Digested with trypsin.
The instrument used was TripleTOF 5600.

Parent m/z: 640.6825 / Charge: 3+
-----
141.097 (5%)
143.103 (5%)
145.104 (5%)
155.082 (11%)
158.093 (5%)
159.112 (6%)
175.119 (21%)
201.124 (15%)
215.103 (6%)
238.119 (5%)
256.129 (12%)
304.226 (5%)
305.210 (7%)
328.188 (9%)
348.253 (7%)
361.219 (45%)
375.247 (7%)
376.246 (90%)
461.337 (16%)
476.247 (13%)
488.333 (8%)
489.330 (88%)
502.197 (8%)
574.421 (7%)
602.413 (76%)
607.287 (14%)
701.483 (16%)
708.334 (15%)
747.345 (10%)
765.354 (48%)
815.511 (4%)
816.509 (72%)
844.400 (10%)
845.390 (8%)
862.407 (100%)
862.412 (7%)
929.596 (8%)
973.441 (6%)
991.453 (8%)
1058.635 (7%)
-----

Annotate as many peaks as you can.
{"862.407": "y8", "376.246": "b1", "489.330": "b2", "602.413": "b3", "816.509": "b5", "765.354": "y7", "361.219": "y3", "175.119": "y1", "461.337": "a2", "701.483": "b4", "708.334": "y6", "607.287": "y5", "476.247": "y4", "256.129": "internal PGT", "155.082": "internal PG", "844.400": "y8-H2O", "747.345": "y7-H2O", "328.188": "internal LVD", "929.596": "b6", "502.197": "internal PGTMD", "991.453": "y9", "845.390": "y8-NH3", "574.421": "a3", "305.210": "cleaved tag", "348.253": "a1", "1058.635": "b7", "973.441": "y9-H2O", "215.103": "internal VD", "158.093": "y1-NH3", "238.119": "internal PGT-H2O"}

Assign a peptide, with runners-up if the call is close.
  [iTRAQ8plex]-AILVDLEPGTMDSVR (firm)

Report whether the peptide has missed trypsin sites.
Count: 0.

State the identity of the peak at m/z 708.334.
m/z 708.334 is y6: the last 6 residues (TMDSVR), charge 1+.